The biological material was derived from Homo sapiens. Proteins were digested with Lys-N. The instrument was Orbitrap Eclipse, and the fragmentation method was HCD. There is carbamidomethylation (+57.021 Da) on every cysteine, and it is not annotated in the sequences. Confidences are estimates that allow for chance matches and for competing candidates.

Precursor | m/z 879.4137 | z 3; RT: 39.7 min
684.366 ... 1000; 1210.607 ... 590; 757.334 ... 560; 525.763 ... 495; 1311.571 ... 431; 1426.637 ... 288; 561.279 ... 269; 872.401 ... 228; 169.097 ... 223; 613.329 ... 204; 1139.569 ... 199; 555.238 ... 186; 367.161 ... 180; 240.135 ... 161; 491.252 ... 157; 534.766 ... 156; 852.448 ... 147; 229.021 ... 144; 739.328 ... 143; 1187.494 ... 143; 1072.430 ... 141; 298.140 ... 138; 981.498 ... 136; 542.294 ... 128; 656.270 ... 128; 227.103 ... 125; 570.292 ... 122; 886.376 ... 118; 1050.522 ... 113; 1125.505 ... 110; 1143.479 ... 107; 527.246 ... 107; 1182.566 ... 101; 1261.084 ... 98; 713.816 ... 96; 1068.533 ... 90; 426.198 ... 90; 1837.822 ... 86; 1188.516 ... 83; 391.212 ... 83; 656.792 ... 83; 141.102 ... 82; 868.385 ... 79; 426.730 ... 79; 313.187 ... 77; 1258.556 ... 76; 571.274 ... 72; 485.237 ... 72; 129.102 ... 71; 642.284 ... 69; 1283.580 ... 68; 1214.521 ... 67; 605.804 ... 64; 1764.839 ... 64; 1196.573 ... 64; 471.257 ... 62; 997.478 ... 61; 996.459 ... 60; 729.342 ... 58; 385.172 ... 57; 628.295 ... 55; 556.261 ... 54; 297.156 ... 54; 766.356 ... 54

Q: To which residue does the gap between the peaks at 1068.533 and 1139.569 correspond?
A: Gap 71.036: alanine (A), residue mass 71.037.

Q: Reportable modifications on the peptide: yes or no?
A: Nope.

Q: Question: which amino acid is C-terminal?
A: Proline, P.

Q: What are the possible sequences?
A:
1) KAAEAAAAPAESAAPAAGEEPSKEEGEP 99%

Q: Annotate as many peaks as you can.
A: {"141.102": "AP-CO internal", "169.097": "AP internal", "227.103": "y2-H2O", "240.135": "AAP internal", "297.156": "PAAG internal", "298.140": "PAE internal", "313.187": "PSK internal", "385.172": "PAES internal", "391.212": "b9^2+", "426.198": "PAAGE internal", "426.730": "b10^2+", "471.257": "b5", "491.252": "b11^2+", "525.763": "b12-H2O^2+", "527.246": "PAESAA internal", "534.766": "b12^2+", "542.294": "b6", "555.238": "PAAGEE internal", "561.279": "b13-H2O^2+", "570.292": "b13^2+", "571.274": "PSKEE internal", "605.804": "b14^2+", "613.329": "b7", "628.295": "PSKEEG internal", "684.366": "b8", "713.816": "y14^2+", "757.334": "y7-H2O", "852.448": "b10", "872.401": "y8", "981.498": "b11", "1050.522": "b12-H2O", "1068.533": "b12", "1139.569": "b13", "1187.494": "y11", "1196.573": "b26^2+", "1210.607": "b14", "1258.556": "y12", "1261.084": "b27^2+", "1311.571": "y13-H2O", "1426.637": "y14", "1764.839": "b20", "1837.822": "y19-H2O"}

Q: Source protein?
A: Brain acid soluble protein 1 (BASP1, P80723), residues 121 to 148.

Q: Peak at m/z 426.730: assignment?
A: It is b10^2+ at m/z 426.730: the first 10 residues (KAAEAAAAPA), charge 2+.